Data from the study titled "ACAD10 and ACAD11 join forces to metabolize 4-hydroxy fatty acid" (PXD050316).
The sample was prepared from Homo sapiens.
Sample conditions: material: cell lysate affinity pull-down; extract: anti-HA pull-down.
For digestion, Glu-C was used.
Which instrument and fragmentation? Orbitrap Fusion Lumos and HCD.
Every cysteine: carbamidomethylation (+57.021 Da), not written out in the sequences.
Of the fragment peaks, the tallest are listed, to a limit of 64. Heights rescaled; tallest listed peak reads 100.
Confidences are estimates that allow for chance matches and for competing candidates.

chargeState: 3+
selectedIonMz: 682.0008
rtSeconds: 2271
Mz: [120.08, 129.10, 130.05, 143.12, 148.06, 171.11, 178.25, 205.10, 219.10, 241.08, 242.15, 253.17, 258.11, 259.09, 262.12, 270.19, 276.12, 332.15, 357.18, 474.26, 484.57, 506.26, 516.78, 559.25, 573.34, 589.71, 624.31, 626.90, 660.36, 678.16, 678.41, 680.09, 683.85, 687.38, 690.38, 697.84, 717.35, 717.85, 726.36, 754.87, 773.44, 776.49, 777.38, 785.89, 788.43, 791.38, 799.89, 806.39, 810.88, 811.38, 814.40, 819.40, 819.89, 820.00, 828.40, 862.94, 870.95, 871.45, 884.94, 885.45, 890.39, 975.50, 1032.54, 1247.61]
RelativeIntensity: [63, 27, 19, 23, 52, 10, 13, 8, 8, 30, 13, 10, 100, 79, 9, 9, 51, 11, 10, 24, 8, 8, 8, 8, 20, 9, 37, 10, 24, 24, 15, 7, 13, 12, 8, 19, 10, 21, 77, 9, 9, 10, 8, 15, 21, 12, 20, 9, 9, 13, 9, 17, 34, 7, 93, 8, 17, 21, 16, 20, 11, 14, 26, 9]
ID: LRKNNFSDTGNFGFGIQE
Assignment confidence: 99%
PTMs: none
Chemical formula: C90H134N26O29
Calculated monoisotopic mass: 2042.9810 Da
Share of listed intensity explained: 64%
Backbone bonds with an ion: 10 of 17
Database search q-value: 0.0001
Taxon: Homo sapiens
Neutral mass: 2042.981 Da
Labelled peaks: 120.08 is immonium F, 130.05 is y1-H2O, 143.12 is int GI-CO, 148.06 is y1, 171.11 is int GI, 205.10 is int FG, 242.15 is int IQ, 253.17 is b2-NH3, 258.11 is y2-H2O, 259.09 is y2-NH3, 262.12 is int NF, 270.19 is b2, 276.12 is y2, 624.31 is b11++, 697.84 is b12++, 717.35 is b13-H2O++, 717.85 is b13-NH3++, 726.36 is b13++, 773.44 is b6, 791.38 is b14-NH3++, 799.89 is b14++, 819.40 is b15-H2O++, 819.89 is b15-NH3++, 828.40 is b15++, 884.94 is b16++, 885.45 is b16++ isotope, 975.50 is b8, 1247.61 is b11